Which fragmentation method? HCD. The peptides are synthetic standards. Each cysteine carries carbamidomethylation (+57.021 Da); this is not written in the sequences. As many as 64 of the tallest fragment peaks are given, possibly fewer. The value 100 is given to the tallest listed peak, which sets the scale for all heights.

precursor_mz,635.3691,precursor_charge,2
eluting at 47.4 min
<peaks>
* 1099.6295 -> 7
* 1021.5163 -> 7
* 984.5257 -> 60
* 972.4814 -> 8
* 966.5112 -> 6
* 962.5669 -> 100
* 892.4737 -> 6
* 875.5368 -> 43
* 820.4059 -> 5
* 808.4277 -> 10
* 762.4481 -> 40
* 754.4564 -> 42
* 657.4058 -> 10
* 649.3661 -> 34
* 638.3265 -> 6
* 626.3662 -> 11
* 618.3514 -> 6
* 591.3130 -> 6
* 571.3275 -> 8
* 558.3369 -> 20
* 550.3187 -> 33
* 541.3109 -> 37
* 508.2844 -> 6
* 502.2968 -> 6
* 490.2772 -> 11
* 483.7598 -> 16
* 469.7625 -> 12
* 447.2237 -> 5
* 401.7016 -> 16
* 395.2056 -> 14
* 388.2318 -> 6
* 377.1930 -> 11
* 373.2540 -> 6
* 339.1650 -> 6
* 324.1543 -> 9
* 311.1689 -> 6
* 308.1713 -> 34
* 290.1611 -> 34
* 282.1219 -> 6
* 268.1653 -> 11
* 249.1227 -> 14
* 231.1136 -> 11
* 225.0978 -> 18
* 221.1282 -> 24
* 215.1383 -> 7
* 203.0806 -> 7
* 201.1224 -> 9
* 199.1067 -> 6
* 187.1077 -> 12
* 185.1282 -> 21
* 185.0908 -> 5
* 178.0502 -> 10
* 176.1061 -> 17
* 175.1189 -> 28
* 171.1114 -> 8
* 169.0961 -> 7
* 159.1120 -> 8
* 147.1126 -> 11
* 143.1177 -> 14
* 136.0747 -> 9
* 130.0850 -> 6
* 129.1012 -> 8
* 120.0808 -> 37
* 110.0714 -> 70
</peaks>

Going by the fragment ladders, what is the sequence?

Precursor at m/z 635.3691 and 2+, hence neutral mass 1268.724 Da.

y series, reading in from the C-terminus, initial value water plus a proton (19.018):
y1 175.1189: +156.1011 = R
y3 373.2540: +198.1351 = a gap consistent with V + V
y4 502.2968: +129.0428 = E
y5 649.3661: +147.0693 = F
y6 762.4481: +113.0820 = L/I
y7 875.5368: +113.0887 = L/I
y8 962.5669: +87.0301 = S
y9 1099.6295: +137.0626 = H
What remains between the final y ion and the whole peptide (MH+)? 170.10 = a gap that fits A + V, or G + L/I (order open)

b ladder from the N-terminus, baseline proton = 1.007:
b2 171.1114: +170.1041 = a gap that fits A + V, or G + L/I (order open)
b3 308.1713: +137.0599 = H
b4 395.2056: +87.0343 = S
b5 508.2844: +113.0788 = L/I

What the steps support is {170.1041}HSLLFE{198.1351}R; they leave the rest open. Each L may be isoleucine.

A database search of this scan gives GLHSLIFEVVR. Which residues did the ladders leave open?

Gap 170.1041 -> GL (170.106)
Gap 198.1351 -> VV (198.137)
Total: 1268.724 Da calculated, 1268.724 Da from the precursor.

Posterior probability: 0.99
Annotation: {"y1": 175.1189, "y3": 373.2540, "y4": 502.2968, "y5": 649.3661, "y6": 762.4481, "y7": 875.5368, "y8": 962.5669, "y9": 1099.6295, "y9(2+)": 550.3187, "b2": 171.1114, "b3": 308.1713, "b4": 395.2056, "b5": 508.2844, "y9-18(2+)": 541.3109, "b3-18": 290.1611, "b4-18": 377.1930, "b5-18": 490.2772, "a2": 143.1177, "prec-18(2+)": 626.3662, "int(SL)": 201.1224, "int(HS)": 225.0978, "imm(H)": 110.0714, "imm(F)": 120.0808}